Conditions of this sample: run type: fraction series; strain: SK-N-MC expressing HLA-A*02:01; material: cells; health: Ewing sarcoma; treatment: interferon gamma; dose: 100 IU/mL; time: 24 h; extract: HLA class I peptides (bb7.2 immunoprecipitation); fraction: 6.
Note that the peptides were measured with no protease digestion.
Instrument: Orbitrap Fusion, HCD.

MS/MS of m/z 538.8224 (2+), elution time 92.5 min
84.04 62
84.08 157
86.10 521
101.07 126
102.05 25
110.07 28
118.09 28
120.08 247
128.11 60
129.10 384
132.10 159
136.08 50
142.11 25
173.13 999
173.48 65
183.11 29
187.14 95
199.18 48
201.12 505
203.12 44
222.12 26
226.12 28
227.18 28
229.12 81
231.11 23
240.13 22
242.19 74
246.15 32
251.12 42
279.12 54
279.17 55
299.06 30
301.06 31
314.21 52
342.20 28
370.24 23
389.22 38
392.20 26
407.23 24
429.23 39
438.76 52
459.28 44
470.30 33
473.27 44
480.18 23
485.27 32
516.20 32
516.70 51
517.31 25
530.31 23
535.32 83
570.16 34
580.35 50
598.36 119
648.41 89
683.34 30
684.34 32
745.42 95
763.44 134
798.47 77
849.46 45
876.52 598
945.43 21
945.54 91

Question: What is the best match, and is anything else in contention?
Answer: TVLDLKQFL
Estimated confidence: very high, 99%

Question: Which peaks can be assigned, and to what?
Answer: 84.04 is imm(Q-NH3) | 84.08 is imm(K-NH3) | 86.10 is imm(L/I) | 101.07 is imm(Q) | 120.08 is imm(F) | 132.10 is y1 | 173.13 is a2 | 183.11 is b2-H2O | 201.12 is b2 | 229.12 is internal LD | 242.19 is internal LK | 279.17 is y2 | 314.21 is b3 | 342.20 is internal LDL | 370.24 is internal LKQ | 389.22 is y3-H2O | 407.23 is y3 | 429.23 is b4 | 438.76 is y7++ | 470.30 is internal LDLK | 473.27 is b8++ | 485.27 is internal DLKQ | 517.31 is y4-H2O | 530.31 is precursor-NH3++ | 535.32 is y4 | 648.41 is y5 | 745.42 is y6-H2O | 763.44 is y6 | 798.47 is b7 | 876.52 is y7 | 945.54 is b8